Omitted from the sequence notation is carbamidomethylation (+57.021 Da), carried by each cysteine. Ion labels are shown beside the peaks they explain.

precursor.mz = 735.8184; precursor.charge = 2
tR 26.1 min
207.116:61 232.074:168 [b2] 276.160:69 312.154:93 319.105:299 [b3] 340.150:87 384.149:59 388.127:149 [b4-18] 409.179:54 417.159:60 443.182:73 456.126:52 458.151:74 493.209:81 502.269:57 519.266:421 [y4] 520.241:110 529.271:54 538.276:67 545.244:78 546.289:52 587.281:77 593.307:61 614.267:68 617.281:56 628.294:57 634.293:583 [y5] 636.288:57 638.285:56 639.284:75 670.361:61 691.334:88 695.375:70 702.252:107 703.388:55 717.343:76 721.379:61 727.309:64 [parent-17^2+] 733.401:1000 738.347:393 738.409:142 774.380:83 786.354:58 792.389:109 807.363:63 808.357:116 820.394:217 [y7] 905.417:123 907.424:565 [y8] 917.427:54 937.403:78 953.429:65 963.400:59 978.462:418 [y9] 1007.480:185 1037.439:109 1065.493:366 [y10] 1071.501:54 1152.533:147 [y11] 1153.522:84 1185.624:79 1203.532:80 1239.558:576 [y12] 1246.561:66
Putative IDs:
1) CASSSASSVN(+0.98)GWTR	0.99
Modifications: deamidation on N10 | Formula: C58H91N19O24S | Calculated mass: 1469.6205 Da | Neutral mass: 1469.622 Da | Stretches of unproven order: C1-A2, S8-V9, G11-R14

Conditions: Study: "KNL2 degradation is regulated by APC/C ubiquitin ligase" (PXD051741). Sample: Arabidopsis thaliana. Conditions of this sample: extract: IgG bead affinity purification, in-gel tryptic digest. Enzyme used for proteolysis: trypsin. Tandem mass spectra were obtained on maXis.